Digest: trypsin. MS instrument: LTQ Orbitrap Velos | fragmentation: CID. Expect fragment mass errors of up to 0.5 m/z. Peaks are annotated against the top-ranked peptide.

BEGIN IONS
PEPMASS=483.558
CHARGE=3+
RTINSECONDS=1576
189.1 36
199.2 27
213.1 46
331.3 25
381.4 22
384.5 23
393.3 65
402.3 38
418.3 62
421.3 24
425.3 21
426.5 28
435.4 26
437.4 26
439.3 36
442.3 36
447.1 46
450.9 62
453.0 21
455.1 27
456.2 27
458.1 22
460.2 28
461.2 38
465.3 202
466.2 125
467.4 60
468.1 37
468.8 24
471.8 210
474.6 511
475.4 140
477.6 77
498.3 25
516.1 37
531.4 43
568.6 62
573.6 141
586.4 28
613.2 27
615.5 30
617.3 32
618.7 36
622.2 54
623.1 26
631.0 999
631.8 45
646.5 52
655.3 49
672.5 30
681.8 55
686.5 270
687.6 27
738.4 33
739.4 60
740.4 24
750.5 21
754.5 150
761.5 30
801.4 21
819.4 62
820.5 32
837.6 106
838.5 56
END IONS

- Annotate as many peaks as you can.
  631.0 y10^2+, 573.6 y9^2+ or b10^2+, 418.3 y3, 646.5 y5, 531.4 y4, 189.1 b2

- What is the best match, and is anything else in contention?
  STDDRIDDLNER
P(correct): 99%

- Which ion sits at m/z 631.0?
  m/z 631.0 = y10^2+; the last 10 residues (DDRIDDLNER), charge 2+.

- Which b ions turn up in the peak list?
  b2.

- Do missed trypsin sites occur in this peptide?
  1; cleavage was missed after R5.

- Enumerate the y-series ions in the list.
  y3, y4, y5 and y10.